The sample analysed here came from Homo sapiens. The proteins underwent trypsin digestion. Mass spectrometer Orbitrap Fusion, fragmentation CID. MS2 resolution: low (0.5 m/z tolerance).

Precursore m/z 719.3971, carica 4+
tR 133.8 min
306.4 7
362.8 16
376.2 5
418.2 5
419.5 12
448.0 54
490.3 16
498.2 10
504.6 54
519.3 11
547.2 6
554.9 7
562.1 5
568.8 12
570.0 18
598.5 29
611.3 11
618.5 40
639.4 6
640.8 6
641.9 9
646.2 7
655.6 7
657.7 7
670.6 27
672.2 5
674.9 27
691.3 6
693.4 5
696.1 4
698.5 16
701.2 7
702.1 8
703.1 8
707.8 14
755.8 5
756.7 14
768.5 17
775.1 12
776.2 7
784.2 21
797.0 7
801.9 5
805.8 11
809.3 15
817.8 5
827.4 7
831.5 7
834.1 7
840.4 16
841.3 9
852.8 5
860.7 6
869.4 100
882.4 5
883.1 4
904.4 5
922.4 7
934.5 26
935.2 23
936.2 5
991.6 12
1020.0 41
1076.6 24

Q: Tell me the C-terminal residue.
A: Arginine, symbol R.

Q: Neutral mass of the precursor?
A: That works out to 2873.559 Da: (m/z − 1.00728) × 4.

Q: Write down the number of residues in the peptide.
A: Number of residues: 24.

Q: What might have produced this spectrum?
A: {"(+229.16)-MHILLGLMGLQVGELHGNLSQTQR": 0.99}

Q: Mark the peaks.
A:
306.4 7 ?
362.8 16 b4^2
376.2 5 ?
418.2 5 ?
419.5 12 b5^2
448.0 54 b6^2
490.3 16 ?
498.2 10 b2
504.6 54 b7^2
519.3 11 ?
547.2 6 ?
554.9 7 ?
562.1 5 ?
568.8 12 ?
570.0 18 b8^2
598.5 29 b9^2
611.3 11 b3
618.5 40 ?
639.4 6 ?
640.8 6 ?
641.9 9 y11^2
646.2 7 ?
655.6 7 ?
657.7 7 ?
670.6 27 y12^2
672.2 5 ?
674.9 27 ?
691.3 6 ?
693.4 5 ?
696.1 4 ?
698.5 16 ?
701.2 7 ?
702.1 8 ?
703.1 8 ?
707.8 14 ?
755.8 5 ?
756.7 14 ?
768.5 17 b12^2
775.1 12 y14-H2O^2
776.2 7 ?
784.2 21 y14^2
797.0 7 b13^2
801.9 5 ?
805.8 11 ?
809.3 15 ?
817.8 5 ?
827.4 7 ?
831.5 7 ?
834.1 7 ?
840.4 16 y15^2
841.3 9 ?
852.8 5 ?
860.7 6 ?
869.4 100 y16^2
882.4 5 ?
883.1 4 ?
904.4 5 ?
922.4 7 ?
934.5 26 y17^2
935.2 23 ?
936.2 5 ?
991.6 12 ?
1020.0 41 y19^2
1076.6 24 ?

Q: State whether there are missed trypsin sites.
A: None present.

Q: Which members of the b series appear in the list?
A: b2, b3, b4, b5, b6, b7, b8, b9, b12 and b13.